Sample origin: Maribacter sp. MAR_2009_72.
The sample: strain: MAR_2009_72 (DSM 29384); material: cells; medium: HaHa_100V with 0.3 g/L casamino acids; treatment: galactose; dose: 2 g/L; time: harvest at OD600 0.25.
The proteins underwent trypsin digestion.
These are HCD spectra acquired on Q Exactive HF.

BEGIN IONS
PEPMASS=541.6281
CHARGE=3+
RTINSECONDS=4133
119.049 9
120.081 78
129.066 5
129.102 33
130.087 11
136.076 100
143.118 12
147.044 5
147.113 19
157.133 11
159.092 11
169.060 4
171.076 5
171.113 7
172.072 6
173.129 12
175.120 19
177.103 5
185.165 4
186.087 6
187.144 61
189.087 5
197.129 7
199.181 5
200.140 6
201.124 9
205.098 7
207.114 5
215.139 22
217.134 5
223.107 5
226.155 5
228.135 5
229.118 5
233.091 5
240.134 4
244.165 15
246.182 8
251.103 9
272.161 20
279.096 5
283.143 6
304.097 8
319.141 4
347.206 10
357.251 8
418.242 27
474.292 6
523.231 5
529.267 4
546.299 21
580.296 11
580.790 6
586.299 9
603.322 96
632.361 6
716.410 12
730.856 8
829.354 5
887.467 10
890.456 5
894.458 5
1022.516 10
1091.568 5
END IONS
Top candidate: TLGIFGFGNIGQATAR
Confidence: secure, 99%
Also possible: -
Elemental formula: C73H115N21O21
Precursor mass error: +3.0 ppm
Share of listed intensity explained: 55%
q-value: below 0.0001
Identified fragments: 120.081 = F immonium; 143.118 = LG-CO internal; 171.113 = LG internal; 172.072 = GN internal; 175.120 = y1; 177.103 = FG-CO internal; 186.087 = GQ internal; 187.144 = a2; 197.129 = b2-H2O; 200.140 = NI-CO internal; 205.098 = FG internal; 215.139 = b2; 228.135 = NI internal; 244.165 = a3; 272.161 = b3; 319.141 = FGN internal; 347.206 = y3; 418.242 = y4; 529.267 = y5-NH3; 546.299 = y5; 586.299 = y6-NH3; 603.322 = y6; 716.410 = y7; 887.467 = y9; 1091.568 = y11